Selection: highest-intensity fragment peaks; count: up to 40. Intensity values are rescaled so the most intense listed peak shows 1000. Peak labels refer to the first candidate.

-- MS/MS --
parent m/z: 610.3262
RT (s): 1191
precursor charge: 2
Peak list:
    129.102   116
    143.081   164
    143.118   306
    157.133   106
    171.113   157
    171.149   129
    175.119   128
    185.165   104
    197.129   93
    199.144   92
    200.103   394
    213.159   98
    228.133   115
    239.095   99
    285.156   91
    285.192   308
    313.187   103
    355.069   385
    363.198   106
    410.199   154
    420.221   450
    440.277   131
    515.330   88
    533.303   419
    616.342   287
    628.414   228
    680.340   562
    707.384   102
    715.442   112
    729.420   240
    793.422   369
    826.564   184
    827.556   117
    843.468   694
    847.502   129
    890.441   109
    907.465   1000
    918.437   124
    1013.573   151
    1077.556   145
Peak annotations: 175.119 [y1]; 363.198 [y3]; 420.221 [y4]; 533.303 [y5]; 680.340 [y6]; 793.422 [y7]; 907.465 [y8]; 143.081 [b2]; 200.103 [b3]; 313.187 [b4]; 616.342 [y6-CH4SO]; 729.420 [y7-CH4SO]; 843.468 [y8-CH4SO]; 890.441 [y8-NH3]; 1013.573 [y10-CH4SO]; 410.199 [b5-NH3]; 285.192 [a4]; 143.118 [GI-CO internal]; 171.113 [GI internal]; 228.133 [IN internal]; 285.156 [GIN internal]
Top hit: AAGINLM[Oxidation]IGSTR
Confidence: almost certain
PTMs: oxidation on M7 | Elemental formula: C50H90N16O17S | Share of listed intensity explained: 71% | Protein match: ATP-dependent RNA helicase A (DHX9, Q08211) | Protein positions: 1143-1154 | Measured neutral mass: 1218.638 Da

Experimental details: Sample origin: Homo sapiens. Sample details: run type: fraction series; strain: HEK293; material: cells; fraction: 21. Fragmentation type: HCD.